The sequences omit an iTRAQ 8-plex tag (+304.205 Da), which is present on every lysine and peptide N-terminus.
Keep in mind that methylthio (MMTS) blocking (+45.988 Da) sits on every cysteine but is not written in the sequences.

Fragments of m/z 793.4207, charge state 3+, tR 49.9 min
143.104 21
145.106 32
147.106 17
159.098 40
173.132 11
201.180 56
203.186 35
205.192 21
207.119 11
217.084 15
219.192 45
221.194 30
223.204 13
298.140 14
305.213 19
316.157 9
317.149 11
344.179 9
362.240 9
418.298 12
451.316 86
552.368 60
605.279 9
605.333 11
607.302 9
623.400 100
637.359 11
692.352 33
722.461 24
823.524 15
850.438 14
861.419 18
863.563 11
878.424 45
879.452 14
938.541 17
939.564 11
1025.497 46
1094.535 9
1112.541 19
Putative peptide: GENSWFSTQVDTVATK
Chance of being right: 99%
Chemical formula: C91[13C]14H164N26[15N]2O34
Calculated mass: 2377.2375 Da
Explained intensity: 52%
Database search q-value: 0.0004
From protein: Amino acid transporter heavy chain SLC3A2 (SLC3A2, P08195)
Position in protein: 314-329
Taxon: Homo sapiens
Order not shown by the fragments: E2-S4, T8-V10
Assigned peaks: 305.213 [whole tag], 362.240 [b1], 451.316 [y1], 552.368 [y2], 623.400 [y3], 692.352 [b4], 722.461 [y4], 823.524 [y5], 850.438 [a5], 861.419 [b5-NH3], 878.424 [b5], 938.541 [y6], 1025.497 [b6], 1094.535 [b7-H2O], 1112.541 [b7]

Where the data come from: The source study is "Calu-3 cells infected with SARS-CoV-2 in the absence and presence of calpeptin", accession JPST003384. The specimen is from Homo sapiens. Recorded for this sample: strain: Calu-3; material: cells. Proteolysis was carried out with trypsin. Measured on TripleTOF 5600.